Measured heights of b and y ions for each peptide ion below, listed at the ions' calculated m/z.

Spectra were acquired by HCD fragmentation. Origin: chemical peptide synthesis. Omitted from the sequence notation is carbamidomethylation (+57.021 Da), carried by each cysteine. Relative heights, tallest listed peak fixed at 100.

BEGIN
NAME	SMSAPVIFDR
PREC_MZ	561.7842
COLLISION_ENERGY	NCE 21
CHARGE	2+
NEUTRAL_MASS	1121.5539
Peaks
746.420;100 = y6
904.489;83 = y8
219.080;38 = b2
373.713;30 = y6^2+
817.457;17 = y7
306.112;15 = b3
377.149;14 = b4
437.214;8 = y3
550.298;7 = y4
409.232;6 = y7^2+
649.367;4 = y5
452.748;3 = y8^2+
175.119;1 = y1
518.268;1 = y9^2+
END

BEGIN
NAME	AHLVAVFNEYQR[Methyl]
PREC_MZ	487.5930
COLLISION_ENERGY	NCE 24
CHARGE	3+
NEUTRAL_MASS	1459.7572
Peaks
591.361;100 = b6
492.293;64 = b5
480.257;51 = y3
723.342;47 = y5
609.299;38 = y4
317.193;34 = y2
738.430;20 = b7
435.709;17 = y6^2+
189.135;15 = y1
362.175;6 = y5^2+
421.256;6 = b4
981.515;6 = b9
322.187;5 = b3
870.410;5 = y6
209.103;4 = b2
852.473;4 = b8
END

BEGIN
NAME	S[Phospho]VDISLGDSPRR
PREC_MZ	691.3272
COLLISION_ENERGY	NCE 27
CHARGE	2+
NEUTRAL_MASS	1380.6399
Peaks
500.780;100 = y9^2+
515.305;69 = y4
607.828;55 = y11^2+
558.294;42 = y10^2+
444.238;27 = y8^2+
687.353;11 = y6
175.119;9 = y1
495.185;7 = b4
887.469;7 = y8
382.101;6 = b3
400.722;6 = y7^2+
867.350;5 = b8
428.273;4 = y3
582.217;3 = b5
630.332;3 = y5
800.437;3 = y7
344.180;2 = y6^2+
1207.535;2 = b11
END

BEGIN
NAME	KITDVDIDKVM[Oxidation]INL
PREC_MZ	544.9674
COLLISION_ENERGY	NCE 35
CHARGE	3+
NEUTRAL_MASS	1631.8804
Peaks
672.356;100 = b6
458.261;56 = b4
132.102;47 = y1
637.837;39 = b11^2+
557.329;36 = b5
564.319;21 = b10^2+
785.440;21 = b7
246.145;19 = y2
242.186;17 = b2
900.467;15 = b8
343.234;9 = b3
848.455;8 = y7
694.379;7 = b12^2+
751.400;7 = b13^2+
1028.562;6 = b9
752.900;5 = y13^2+
359.229;4 = y3
733.428;4 = y6
279.168;3 = b5^2+
336.682;3 = b6^2+
514.785;3 = b9^2+
1127.631;3 = b10
605.333;2 = y5
961.539;2 = y8
END

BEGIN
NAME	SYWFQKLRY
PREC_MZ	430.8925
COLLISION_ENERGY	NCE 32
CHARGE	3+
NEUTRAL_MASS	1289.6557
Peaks
707.420;100 = y5
854.488;85 = y6
579.361;65 = y4
520.787;44 = y7^2+
451.266;42 = y3
427.748;29 = y6^2+
338.182;18 = y2
251.103;7 = b2
602.319;6 = y8^2+
1040.568;4 = y7
182.081;3 = y1
354.214;3 = y5^2+
437.182;3 = b3
290.184;2 = y4^2+
END

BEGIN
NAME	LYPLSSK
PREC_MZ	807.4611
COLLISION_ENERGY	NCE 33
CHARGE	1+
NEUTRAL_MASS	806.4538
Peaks
531.314;100 = y5
321.177;31 = y3
277.155;11 = b2
694.377;10 = y6
374.207;7 = b3
234.145;5 = y2
434.261;5 = y4
147.113;4 = y1
487.292;1 = b4
END

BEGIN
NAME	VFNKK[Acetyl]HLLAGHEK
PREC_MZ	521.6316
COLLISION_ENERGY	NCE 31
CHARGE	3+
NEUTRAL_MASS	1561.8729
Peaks
658.875;100 = y11^2+
732.410;74 = y12^2+
654.357;47 = y6
541.273;36 = y5
904.500;24 = y8
767.441;22 = y7
398.727;20 = b6^2+
601.854;19 = y10^2+
147.113;17 = y1
247.144;16 = b2
470.236;13 = y4
537.806;13 = y9^2+
796.446;13 = b6
276.155;12 = y2
708.891;11 = b12^2+
1074.605;11 = y9
455.269;10 = b7^2+
644.370;10 = b11^2+
452.754;5 = y8^2+
384.224;3 = y7^2+
511.811;3 = b8^2+
575.840;2 = b10^2+
909.531;2 = b7
END

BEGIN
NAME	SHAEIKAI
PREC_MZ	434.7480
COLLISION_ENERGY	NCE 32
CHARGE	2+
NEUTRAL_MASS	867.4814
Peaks
225.098;100 = b2
425.178;25 = b4
296.135;24 = b3
132.102;19 = y1
391.232;17 = y7^2+
369.201;15 = b7^2+
644.398;12 = y6
737.394;8 = b7
444.318;6 = y4
333.682;4 = b6^2+
203.139;3 = y2
538.262;3 = b5
331.234;2 = y3
573.361;2 = y5
END

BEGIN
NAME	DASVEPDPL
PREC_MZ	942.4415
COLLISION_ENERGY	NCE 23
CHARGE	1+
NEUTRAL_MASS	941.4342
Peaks
441.234;100 = y4
229.155;28 = y2
502.214;23 = b5
570.277;16 = y5
714.294;9 = b7
373.172;5 = b4
344.182;4 = y3
599.267;3 = b6
669.345;3 = y6
756.377;3 = y7
274.103;2 = b3
811.347;2 = b8
END

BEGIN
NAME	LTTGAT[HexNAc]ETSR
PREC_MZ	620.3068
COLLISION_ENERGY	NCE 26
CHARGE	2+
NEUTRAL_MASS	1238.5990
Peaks
1025.475;100 = y8
215.139;92 = b2
924.427;55 = y7
796.368;23 = y5
492.241;17 = y4
363.199;12 = y3
867.405;12 = y6
1126.522;11 = y9
262.151;5 = y2
513.241;5 = y8^2+
175.119;3 = y1
373.208;3 = b4
END